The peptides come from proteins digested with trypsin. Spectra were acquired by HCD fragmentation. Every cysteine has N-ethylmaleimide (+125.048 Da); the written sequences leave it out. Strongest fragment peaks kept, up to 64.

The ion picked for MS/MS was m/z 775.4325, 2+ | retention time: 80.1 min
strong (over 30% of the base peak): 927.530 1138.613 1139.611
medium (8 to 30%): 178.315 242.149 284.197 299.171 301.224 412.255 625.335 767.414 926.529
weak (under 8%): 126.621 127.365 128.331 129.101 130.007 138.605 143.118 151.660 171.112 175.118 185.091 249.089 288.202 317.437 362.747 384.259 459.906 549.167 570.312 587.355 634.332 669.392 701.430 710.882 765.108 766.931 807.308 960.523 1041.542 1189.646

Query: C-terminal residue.
Arginine [R].

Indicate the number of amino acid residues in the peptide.
Number of residues: 14.

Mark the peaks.
y1: 175.12
y2: 288.20
y5: 587.36
y8: 926.53
y9: 1041.54
y10: 1138.61
b2: 171.11
b3: 284.20
b4: 412.26
y3-NH3: 384.26
a2: 143.12
internal GLQ: 299.17

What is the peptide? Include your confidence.
LGLQPDPEIGEILR
Match confidence: almost certain, 99%

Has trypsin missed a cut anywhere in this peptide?
Zero missed sites.